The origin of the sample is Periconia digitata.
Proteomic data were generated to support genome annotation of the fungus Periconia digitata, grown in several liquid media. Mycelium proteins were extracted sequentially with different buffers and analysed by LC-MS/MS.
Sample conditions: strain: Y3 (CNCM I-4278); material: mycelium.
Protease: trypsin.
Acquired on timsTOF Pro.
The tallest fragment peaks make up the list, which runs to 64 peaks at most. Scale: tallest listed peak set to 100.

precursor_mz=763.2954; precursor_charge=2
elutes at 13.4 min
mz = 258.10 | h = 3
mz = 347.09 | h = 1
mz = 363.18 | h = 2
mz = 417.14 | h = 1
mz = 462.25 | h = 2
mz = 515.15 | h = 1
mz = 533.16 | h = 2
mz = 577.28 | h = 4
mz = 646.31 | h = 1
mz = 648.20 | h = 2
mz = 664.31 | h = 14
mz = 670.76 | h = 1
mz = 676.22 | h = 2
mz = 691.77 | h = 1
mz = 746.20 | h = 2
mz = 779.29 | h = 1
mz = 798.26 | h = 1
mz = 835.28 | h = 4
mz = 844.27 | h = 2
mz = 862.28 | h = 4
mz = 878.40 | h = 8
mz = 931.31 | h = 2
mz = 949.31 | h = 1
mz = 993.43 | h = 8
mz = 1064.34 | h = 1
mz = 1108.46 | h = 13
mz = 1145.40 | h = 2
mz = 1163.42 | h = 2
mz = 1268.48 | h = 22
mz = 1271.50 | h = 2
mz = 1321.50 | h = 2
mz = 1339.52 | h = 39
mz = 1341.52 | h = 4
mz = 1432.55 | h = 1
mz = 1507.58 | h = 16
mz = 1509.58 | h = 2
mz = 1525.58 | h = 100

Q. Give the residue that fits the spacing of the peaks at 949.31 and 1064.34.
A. Gap of 115.03 observed, consistent with residue mass 115.03 for aspartate (D).

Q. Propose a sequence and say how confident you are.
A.
#1 GEAC(cam)DDDVSDVTDK | confident, 99%

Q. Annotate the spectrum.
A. 1525.58 precursor, 1339.52 y12, 1268.48 y11, 664.31 y6, 1108.46 y10, 878.40 y8, 993.43 y9, 862.28 b8, 577.28 y5, 844.27 b8-18, 533.16 b5, 1321.50 y12-18, 462.25 y4, 931.31 b9-18, 1163.42 b11, 363.18 y3, 1145.40 b11-18, 515.15 b5-18, 949.31 b9, 1064.34 b10

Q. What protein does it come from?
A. Meiotic expression up-regulated protein 14 (PDIGIT_LOCUS8807, A0A9W4XWB3), residues 91 to 104.

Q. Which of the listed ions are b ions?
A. b5, b8, b9, b10 and b11.